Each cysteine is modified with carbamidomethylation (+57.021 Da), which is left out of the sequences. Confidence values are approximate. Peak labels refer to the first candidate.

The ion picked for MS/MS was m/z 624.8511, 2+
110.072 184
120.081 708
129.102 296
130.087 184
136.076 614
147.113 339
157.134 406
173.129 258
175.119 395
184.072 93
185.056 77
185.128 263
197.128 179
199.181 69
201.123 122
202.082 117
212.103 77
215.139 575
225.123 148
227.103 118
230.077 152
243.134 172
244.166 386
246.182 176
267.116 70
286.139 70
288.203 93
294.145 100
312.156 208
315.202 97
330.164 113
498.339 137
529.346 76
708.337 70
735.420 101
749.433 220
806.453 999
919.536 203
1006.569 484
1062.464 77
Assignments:
m/z 175.119: y1 +R
m/z 288.203: y2 +L
m/z 529.346: y4 +QI
m/z 749.433: y6 +GY
m/z 806.453: y7 +G
m/z 919.536: y8 +L
m/z 1006.569: y9 +S
m/z 243.134: b2 +EL
m/z 330.164: b3 +S
m/z 225.123: b2-H2O
m/z 312.156: b3-H2O
m/z 215.139: a2
m/z 173.129: int LS-CO
m/z 201.123: int LS
m/z 136.076: Y immonium
Peptide matches: {"ELSLGGYQILR": 0.99}
Formula: C56H93N15O17 | Backbone bonds with an ion: 7 of 10 | Neutral mass: 1247.688 Da

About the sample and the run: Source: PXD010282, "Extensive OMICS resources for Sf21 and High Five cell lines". Species listed for the study: Spodoptera frugiperda and Trichoplusia ni. The sample: strain: Sf21; material: cells; extract: tryptic peptides, high pH reversed-phase prefractionated; method: MaxQuant Andromeda peak list, HCD FTMS. Enzymatic digestion was performed using trypsin. Note that fragments of known charge are reported as if singly charged.